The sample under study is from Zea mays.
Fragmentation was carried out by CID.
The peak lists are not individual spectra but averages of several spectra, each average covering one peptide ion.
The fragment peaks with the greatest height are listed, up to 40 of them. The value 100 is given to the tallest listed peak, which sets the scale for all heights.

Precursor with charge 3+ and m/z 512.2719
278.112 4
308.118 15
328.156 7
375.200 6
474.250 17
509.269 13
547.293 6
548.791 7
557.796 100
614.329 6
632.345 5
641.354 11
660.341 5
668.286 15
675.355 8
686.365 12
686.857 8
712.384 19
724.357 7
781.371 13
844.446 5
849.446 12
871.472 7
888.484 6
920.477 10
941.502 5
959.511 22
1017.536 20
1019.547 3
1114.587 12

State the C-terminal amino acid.
Histidine, H.

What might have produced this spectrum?
YGSLPPAHASLLTAH
Confidence: 99%

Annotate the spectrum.
308.118 b3
328.156 y3
509.269 y10(2+)
548.791 y11-H2O(2+)
557.796 y11(2+)
614.329 y12(2+)
641.354 y6
712.384 y7
849.446 y8
920.477 y9
1017.536 y10
1114.587 y11

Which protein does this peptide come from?
HMG-Y-related protein A (HMGIY2, Q9FYS5), residues 45 to 59.

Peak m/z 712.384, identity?
Identity of m/z 712.384: y7 - the last 7 residues (ASLLTAH), charge 1+.

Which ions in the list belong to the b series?
b3.

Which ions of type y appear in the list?
y3, y6, y7, y8, y9, y10, y11 and y12.